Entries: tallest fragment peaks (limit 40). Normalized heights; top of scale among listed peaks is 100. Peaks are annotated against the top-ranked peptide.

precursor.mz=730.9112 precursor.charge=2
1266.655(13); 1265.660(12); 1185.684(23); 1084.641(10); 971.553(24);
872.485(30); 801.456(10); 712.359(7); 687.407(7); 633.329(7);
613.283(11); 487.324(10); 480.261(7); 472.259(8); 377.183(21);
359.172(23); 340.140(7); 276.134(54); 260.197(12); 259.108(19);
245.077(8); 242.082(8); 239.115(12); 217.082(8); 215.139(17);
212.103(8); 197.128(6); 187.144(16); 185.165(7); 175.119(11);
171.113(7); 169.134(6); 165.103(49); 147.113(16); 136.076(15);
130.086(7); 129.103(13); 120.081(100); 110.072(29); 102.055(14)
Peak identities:
147.113 y1 +K
260.197 y2 +L
487.324 y4 +NI
687.407 y6 +AE
872.485 y8 +AN
971.553 y9 +V
1084.641 y10 +L
1185.684 y11 +T
276.134 b2 +FQ
377.183 b3 +T
129.103 y1-H2O
130.086 y1-NH3
259.108 b2-NH3
359.172 b3-H2O
472.259 b4-H2O
171.113 int VA
187.144 int TL-CO
197.128 int TL-H2O
215.139 int TL
102.055 imm. E
120.081 imm. F
Possible sequences:
1. FQTLVANAENILK (very strong)
Chemical formula: C66H109N17O20
Matched intensity: 65%
Bonds covered: 8 of 12
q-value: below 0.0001
Protein match: Dipeptidyl peptidase 3 (dpt-1, G5ECW7)
Location: 372-384
Precursor neutral mass: 1459.808 Da

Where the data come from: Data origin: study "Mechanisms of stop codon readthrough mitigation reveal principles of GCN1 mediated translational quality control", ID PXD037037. Species in the dataset: Caenorhabditis elegans and Homo sapiens. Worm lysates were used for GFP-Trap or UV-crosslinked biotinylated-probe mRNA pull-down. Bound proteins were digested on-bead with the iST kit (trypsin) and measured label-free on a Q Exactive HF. The peptides result from digestion with trypsin. Mass spectrometer: Q Exactive HF. Fragmentation method: HCD.